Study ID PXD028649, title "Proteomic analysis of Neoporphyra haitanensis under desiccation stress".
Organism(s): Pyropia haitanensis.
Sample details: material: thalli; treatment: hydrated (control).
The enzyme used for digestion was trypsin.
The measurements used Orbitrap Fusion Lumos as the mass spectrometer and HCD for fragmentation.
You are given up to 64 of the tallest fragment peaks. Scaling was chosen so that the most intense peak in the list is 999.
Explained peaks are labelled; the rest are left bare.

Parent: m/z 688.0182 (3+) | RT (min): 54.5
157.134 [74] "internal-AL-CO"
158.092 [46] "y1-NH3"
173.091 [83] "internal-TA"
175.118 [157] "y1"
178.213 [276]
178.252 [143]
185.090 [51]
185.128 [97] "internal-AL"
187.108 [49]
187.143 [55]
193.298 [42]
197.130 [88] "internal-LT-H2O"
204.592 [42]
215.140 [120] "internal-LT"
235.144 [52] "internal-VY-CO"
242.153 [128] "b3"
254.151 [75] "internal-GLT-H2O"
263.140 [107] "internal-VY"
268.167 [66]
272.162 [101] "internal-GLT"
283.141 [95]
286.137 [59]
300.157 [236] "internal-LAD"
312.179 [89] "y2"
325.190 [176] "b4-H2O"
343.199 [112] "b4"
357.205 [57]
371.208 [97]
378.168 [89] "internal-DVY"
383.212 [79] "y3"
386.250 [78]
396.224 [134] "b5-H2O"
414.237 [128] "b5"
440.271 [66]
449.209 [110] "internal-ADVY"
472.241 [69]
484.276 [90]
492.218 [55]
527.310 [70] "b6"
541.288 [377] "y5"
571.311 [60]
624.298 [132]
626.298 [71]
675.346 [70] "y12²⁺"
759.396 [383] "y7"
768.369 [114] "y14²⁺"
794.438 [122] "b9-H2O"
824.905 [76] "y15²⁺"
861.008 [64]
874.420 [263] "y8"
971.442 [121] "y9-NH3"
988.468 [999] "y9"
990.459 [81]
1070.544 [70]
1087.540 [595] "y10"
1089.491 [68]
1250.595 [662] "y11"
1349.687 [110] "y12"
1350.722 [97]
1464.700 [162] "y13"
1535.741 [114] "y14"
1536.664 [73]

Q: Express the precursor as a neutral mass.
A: 2061.033 Da, which is the difference m/z − 1.00728 multiplied by 3.

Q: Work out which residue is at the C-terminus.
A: R = arginine.

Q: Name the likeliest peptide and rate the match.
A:
1) AGLTALADVYVNDAFGTAHR [near certain]

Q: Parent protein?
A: Uncharacterized protein (I4F81_005935, A0ACC3C0A8, Pyropia yezoensis), residues 124 to 143.

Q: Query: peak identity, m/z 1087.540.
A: The annotation at m/z 1087.540 is y10, which stands for the last 10 residues (VNDAFGTAHR), charge 1+.

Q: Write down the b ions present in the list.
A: b3, b4, b5 and b6.

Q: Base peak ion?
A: That's y9 at m/z 988.468, in other words the last 9 residues (NDAFGTAHR), charge 1+.